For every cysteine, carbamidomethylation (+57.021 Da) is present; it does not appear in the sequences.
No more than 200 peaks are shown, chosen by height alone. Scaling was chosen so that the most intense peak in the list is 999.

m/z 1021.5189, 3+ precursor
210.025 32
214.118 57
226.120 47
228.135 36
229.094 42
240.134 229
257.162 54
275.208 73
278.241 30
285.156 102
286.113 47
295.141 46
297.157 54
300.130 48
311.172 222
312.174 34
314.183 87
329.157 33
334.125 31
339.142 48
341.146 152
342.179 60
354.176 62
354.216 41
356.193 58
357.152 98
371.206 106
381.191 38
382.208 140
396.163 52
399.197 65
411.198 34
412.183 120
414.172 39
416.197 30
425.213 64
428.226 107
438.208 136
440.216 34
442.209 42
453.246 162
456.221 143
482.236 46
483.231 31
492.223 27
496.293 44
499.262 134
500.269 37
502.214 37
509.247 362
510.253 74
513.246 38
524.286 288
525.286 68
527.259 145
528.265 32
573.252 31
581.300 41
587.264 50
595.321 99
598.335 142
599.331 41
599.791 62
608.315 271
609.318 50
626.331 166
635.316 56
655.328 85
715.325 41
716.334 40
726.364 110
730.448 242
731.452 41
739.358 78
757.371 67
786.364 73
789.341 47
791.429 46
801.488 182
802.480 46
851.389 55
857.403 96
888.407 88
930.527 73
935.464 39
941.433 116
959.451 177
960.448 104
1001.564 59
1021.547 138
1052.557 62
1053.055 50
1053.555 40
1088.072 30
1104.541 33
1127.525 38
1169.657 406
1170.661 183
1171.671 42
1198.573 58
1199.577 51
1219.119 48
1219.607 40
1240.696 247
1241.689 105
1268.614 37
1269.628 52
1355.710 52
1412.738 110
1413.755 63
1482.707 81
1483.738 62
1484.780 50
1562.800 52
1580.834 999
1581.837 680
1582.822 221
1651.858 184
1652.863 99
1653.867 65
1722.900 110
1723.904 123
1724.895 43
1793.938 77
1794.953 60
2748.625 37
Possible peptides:
1. GLGGGGGAVMMAPAAAAAAPAGDAPAAEAPKTEKK - very strong, 99%
Modified residues: none
Molecular formula: C130H216N38O43S2
Share of listed intensity explained: 74%
From protein: Ribosomal protein l7/l12-like protein (LtaPh_1401400, A0A640KCL6)
Residues: 72-106
Taxon: Leishmania tarentolae
Measured neutral mass: 3061.535 Da
Order not fixed by the main ion series: G1-G3, P13-A14, P20-A21, P25-A26, P30-E33
Peak identities: 275.208 -> y2; 730.448 -> y6; 801.488 -> y7; 930.527 -> y8; 1001.564 -> y9; 1169.657 -> y11; 1240.696 -> y12; 1355.710 -> y13; 1412.738 -> y14; 1580.834 -> y16; 1651.858 -> y17; 1722.900 -> y18; 1793.938 -> y19; 1052.557 -> y23++; 1088.072 -> y24++; 1219.119 -> y26++; 228.135 -> b3; 285.156 -> b4; 342.179 -> b5; 399.197 -> b6; 456.221 -> b7; 527.259 -> b8; 626.331 -> b9; 757.371 -> b10; 888.407 -> b11; 959.451 -> b12; 1127.525 -> b14; 1198.573 -> b15; 1269.628 -> b16; 1482.707 -> b19; 1562.800 -> y16-H2O; 381.191 -> b6-H2O; 438.208 -> b7-H2O; 509.247 -> b8-H2O; 608.315 -> b9-H2O; 739.358 -> b10-H2O; 941.433 -> b12-H2O; 257.162 -> a4; 314.183 -> a5; 371.206 -> a6; 428.226 -> a7; 499.262 -> a8; 598.335 -> a9; 214.118 -> internal AAA; 226.120 -> internal PAG; 229.094 -> internal GGGG; 240.134 -> internal APA; 297.157 -> internal APAG; 311.172 -> internal APAA; 334.125 -> internal MMA; 341.146 -> internal PAGD; 382.208 -> internal PAAAA; 412.183 -> internal PAGDA; 440.216 -> internal PAAEA; 453.246 -> internal PAAAAA; 312.174 -> internal APAA isotope; 500.269 -> a8 isotope; 510.253 -> b8-H2O isotope; 528.265 -> b8 isotope; 609.318 -> b9-H2O isotope; 731.452 -> y6 isotope; 960.448 -> b12 isotope; 1053.055 -> y23++ isotope; 1053.555 -> y23++ 2nd isotope; 1170.661 -> y11 isotope; 1171.671 -> y11 2nd isotope; 1199.577 -> b15 isotope; 1581.837 -> y16 isotope; 1652.863 -> y17 isotope; 1653.867 -> y17 2nd isotope; 1723.904 -> y18 isotope; 1724.895 -> y18 2nd isotope; 1794.953 -> y19 isotope

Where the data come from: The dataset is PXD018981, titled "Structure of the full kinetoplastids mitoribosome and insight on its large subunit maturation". Organisms in this study: Leishmania tarentolae and Trypanosoma cruzi cruzi. Digestion protease: trypsin. MS instrument: Q Exactive.